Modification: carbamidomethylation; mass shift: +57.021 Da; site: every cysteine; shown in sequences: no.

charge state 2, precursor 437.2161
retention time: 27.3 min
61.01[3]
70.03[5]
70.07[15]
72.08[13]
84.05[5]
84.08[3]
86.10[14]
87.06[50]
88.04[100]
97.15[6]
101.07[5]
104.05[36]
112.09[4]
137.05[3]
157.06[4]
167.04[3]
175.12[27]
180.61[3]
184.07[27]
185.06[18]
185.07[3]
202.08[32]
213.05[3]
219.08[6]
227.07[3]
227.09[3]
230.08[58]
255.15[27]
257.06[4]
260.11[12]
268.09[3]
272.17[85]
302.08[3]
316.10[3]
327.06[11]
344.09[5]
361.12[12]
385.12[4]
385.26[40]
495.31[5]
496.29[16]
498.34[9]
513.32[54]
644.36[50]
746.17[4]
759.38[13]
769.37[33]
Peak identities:
70.07	immonium P
84.05	immonium Q-NH3
86.10	immonium L/I
87.06	a1
88.04	immonium D
101.07	immonium Q
104.05	immonium M
112.09	immonium R-NH3
175.12	y1
202.08	a2
213.05	b2-NH3
230.08	b2
255.15	y2-NH3
260.11	internal-MQ
272.17	y2
344.09	b3-NH3
361.12	b3
385.26	y3
495.31	y4-H2O
496.29	y4-NH3
513.32	y4
644.36	y5
759.38	y6
Best match: NDMQIPR - 0.99
Chemical formula: C35H60N12O12S | Matched intensity: 79% | Bond coverage: 6 of 6 | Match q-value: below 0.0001 | Taxon: Paracoccus denitrificans | Residues the ladder does not order: none

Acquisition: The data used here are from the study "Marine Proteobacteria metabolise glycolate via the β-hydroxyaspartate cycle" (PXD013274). Biological source: Paracoccus denitrificans PD1222. Recorded for this sample: strain: PD1222; material: cells; time: mid-exponential phase; extract: SDS lysate, tryptic peptides (SP3). enzyme=trypsin. Spectrometer: Q Exactive.